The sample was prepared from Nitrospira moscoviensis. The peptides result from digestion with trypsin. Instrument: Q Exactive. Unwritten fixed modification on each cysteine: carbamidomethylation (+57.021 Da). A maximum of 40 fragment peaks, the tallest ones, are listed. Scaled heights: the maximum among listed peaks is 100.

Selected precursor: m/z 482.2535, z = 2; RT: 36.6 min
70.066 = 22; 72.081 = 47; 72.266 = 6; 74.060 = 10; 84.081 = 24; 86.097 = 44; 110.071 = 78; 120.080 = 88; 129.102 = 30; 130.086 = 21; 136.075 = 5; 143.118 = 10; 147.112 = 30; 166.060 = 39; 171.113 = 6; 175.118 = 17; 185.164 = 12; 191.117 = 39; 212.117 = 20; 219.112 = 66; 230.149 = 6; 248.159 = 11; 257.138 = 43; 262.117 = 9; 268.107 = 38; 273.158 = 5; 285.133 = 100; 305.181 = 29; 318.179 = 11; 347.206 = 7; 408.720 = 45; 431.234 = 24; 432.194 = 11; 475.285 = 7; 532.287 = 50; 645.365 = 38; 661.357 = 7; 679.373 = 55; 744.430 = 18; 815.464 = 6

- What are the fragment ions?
  147.112 y1 +K; 248.159 y2 +T; 305.181 y3 +G; 475.285 y5 +GI; 679.373 y7 +FG; 408.720 y8++ +H; 285.133 b2 +FH; 129.102 y1-H2O; 130.086 y1-NH3; 230.149 y2-H2O; 661.357 y7-H2O; 257.138 a2; 143.118 int GI-CO; 171.113 int GI; 262.117 int FGG; 74.060 immonium T; 84.081 immonium K-NH3; 86.097 immonium L/I; 110.071 immonium H; 120.080 immonium F

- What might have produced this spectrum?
  - FHFGGIGTK: very high
Probably co-isolated: FAVLTGAGAR, 2+, precursor 481.77. Ions: 175.118 y1; 219.112 b2; 318.179 b3; 431.234 y5; 645.365 y7; 744.430 y8; 815.464 y9